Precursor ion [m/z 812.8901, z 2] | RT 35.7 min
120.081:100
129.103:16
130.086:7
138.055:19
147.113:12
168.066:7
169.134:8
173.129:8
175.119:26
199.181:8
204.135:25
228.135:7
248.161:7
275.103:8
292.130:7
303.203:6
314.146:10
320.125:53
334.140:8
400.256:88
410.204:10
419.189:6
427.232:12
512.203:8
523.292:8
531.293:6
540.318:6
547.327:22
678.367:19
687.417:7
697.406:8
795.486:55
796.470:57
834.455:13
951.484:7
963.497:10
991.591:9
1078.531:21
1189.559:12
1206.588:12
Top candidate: DGFVQDEGVMFPVGK [very strong]
Modified residues: none
Theoretical neutral mass: 1623.7603 Da
Precursor mass error: +3.3 ppm
Bonds covered: 11 of 14
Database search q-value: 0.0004
Measured neutral mass: 1623.766 Da
Assignments:
- immonium F, 120.081
- y_1-H2O, 129.103
- y_1-NH3, 130.086
- y_1, 147.113
- y_2, 204.135
- VQ internal, 228.135
- a_3, 292.130
- y_3, 303.203
- b_3, 320.125
- y_4, 400.256
- b_4, 419.189
- y_5, 547.327
- y_6, 678.367
- y_8, 834.455
- y_9, 963.497
- y_10, 1078.531
- y_11-NH3, 1189.559
- y_11, 1206.588

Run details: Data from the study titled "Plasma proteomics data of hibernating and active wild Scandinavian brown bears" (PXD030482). Sample: Ursus arctos arctos. The sample: material: blood plasma (EDTA); extract: 50K MWCO filter permeate. Proteins were digested with trypsin. Tandem mass spectra were obtained on Q Exactive HF by means of HCD fragmentation.